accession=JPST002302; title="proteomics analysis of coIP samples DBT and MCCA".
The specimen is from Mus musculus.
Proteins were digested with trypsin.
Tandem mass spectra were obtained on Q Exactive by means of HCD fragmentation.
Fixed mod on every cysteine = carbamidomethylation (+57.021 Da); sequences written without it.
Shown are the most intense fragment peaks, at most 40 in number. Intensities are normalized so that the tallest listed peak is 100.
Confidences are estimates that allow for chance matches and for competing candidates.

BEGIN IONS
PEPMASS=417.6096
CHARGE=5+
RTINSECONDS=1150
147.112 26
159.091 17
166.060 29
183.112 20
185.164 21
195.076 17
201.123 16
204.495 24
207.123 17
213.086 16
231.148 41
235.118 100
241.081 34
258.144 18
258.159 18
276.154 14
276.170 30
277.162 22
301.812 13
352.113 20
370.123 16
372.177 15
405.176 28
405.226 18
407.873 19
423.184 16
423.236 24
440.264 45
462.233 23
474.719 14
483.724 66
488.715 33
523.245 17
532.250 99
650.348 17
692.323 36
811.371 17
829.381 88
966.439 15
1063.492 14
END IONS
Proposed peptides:
  KFFQEEVIPHHTEWEK, almost certain, 99%
Mods: none; Chemical formula: C98H138N24O27; Monoisotopic mass: 2083.0163 Da; Backbone bonds with an ion: 9 of 15; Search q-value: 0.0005; Protein: Long-chain specific acyl-CoA dehydrogenase, mitochondrial (Acadl, P51174); Protein positions: 66-81; Species: Mus musculus; Observed mass: 2083.012 Da; Order taken from the database: K1-F2, Q4-I8, T12-E13
Identified fragments: 147.112 = y1 | 159.091 = imm(W) | 207.123 = int(PH-CO) | 235.118 = int(PH) | 258.144 = y2-H2O | 258.159 = b2-H2O | 276.154 = y2 | 276.170 = b2 | 372.177 = int(PHH) | 405.176 = int(FQE) | 405.226 = b3-H2O | 423.236 = b3 | 462.233 = y3 | 474.719 = y7-H2O^2 | 483.724 = y7^2 | 523.245 = y8-H2O^2 | 532.250 = y8^2 | 692.323 = y5 | 811.371 = y6-H2O | 829.381 = y6 | 966.439 = y7 | 1063.492 = y8